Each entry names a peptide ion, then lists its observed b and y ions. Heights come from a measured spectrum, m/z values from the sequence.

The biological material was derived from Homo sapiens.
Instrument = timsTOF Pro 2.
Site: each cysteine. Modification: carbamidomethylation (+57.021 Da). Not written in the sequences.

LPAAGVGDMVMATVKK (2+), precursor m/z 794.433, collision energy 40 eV
211.1441 158 b2
275.2078 999 y2
282.1812 172 b3
353.2183 992 b4
374.2762 751 y3
410.2398 338 b5
475.3239 90 y4
509.3082 400 b6
546.3610 365 y5
566.3297 351 b7
677.4015 145 y6
681.3566 69 b8
776.4698 531 y7
812.3971 165 b9
907.5104 372 y8
911.4655 186 b10
1022.5373 90 y9
1042.5060 296 b11
1079.5587 606 y10
1113.5431 69 b12
1214.5908 69 b13
1235.6487 152 y12
1306.6858 90 y13
1377.7229 400 y14
1474.7756 138 y15

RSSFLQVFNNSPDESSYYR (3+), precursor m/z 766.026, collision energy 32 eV
331.1725 326 b3
360.1954 734 b6²⁺
409.7296 550 b7²⁺
483.2638 714 b8²⁺
501.2456 102 y3
508.7196 560 y8²⁺
588.2776 530 y4
591.3250 122 b5
640.8228 265 b11²⁺
719.3835 265 b6
804.3522 357 y6
818.4519 265 b7
853.3763 459 y14²⁺
965.5203 112 b8
1016.4319 999 y8
1079.5632 449 b9
1103.4640 265 y9
1217.5070 438 y10
1280.6382 622 b11
1331.5498 214 y11

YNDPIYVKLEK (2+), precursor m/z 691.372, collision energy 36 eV
276.1554 228 y2
278.1135 430 b2
389.2395 105 y3
393.1405 902 b3
490.1932 824 b4
517.3344 456 y4
603.2773 88 b5
616.4028 999 y5
766.3406 210 b6
779.4662 727 y6
865.4091 482 b7
892.5502 394 y7
989.6030 622 y8
1104.6299 280 y9
1106.5880 219 b9
1218.6729 149 y10

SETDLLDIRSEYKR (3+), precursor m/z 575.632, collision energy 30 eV
217.0819 160 b2
466.2773 128 y3
476.2722 999 y7²⁺
533.7856 725 y8²⁺
590.3276 351 y9²⁺
595.3198 55 y4
630.3093 297 b11²⁺
646.8697 593 y10²⁺
704.3832 547 y11²⁺
754.9070 479 y12²⁺

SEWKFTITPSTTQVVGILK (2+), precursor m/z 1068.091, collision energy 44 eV
531.2562 500 b4
678.3246 444 b5
779.3723 481 b6
857.5455 204 y8
892.4564 759 b7
993.5040 999 b8
1142.6780 518 y11
1243.7256 185 y12
1457.8574 222 y14